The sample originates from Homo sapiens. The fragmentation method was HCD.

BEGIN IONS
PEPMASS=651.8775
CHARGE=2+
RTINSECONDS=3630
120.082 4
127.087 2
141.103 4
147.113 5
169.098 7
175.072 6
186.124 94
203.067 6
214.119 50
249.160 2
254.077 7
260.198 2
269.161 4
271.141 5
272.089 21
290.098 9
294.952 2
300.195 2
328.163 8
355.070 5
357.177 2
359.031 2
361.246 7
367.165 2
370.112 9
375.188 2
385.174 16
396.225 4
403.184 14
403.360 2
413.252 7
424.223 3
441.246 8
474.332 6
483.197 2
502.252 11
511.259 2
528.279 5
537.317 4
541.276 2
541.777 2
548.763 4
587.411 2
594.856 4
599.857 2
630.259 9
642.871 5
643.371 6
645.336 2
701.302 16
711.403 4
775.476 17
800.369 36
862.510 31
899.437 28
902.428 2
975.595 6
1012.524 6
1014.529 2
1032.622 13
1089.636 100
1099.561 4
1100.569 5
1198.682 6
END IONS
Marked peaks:
147.113 → y1
186.124 → a2
214.119 → b2
260.198 → y2
271.141 → b3
328.163 → b4
361.246 → y3
413.252 → a5
424.223 → b5-17
441.246 → b5
474.332 → y4
528.279 → b6
587.411 → y5
594.856 → y12^2
642.871 → prec-18^2
643.371 → prec-17^2
775.476 → y7
862.510 → y8
975.595 → y9
1032.622 → y10
1089.636 → y11
Leading candidate: NVGGLSGMILTLK (prob. 99%)
Calculated mass: 1301.7377 Da | Precursor neutral mass: 1301.740 Da